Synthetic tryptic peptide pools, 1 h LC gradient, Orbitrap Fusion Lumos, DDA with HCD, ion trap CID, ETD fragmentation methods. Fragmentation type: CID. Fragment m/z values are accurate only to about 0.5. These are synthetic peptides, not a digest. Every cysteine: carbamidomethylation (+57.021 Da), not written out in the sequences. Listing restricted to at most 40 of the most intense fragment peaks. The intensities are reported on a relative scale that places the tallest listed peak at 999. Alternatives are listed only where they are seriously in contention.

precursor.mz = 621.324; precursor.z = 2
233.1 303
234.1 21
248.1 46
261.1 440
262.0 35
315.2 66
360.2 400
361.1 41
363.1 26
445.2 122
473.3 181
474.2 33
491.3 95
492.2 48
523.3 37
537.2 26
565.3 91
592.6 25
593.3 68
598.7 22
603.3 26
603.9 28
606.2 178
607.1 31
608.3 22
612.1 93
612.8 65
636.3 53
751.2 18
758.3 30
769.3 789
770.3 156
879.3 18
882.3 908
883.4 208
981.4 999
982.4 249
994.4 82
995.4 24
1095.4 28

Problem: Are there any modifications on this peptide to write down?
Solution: The answer is no.

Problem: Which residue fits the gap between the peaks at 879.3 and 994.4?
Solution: The separation is 115.1, consistent with aspartate (D) at residue mass 115.0.

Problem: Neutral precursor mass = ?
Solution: Evaluating 2 × (m/z − 1.00728) gives 1240.633 Da.

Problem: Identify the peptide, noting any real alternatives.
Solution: {"FLVIYNEDTK": 0.99}

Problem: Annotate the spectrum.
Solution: 233.1 -> a2, 248.1 -> y2, 261.1 -> b2, 360.2 -> b3, 361.1 -> b3 iso1, 363.1 -> y3, 445.2 -> a4, 473.3 -> b4, 491.3 -> y8++, 606.2 -> y5, 607.1 -> y5 iso1, 612.1 -> p-H2O++, 636.3 -> b5, 751.2 -> y6-H2O, 769.3 -> y6, 770.3 -> y6 iso1, 879.3 -> b7, 882.3 -> y7, 883.4 -> y7 iso1, 981.4 -> y8, 982.4 -> y8 iso1, 994.4 -> b8, 995.4 -> b8 iso1, 1095.4 -> b9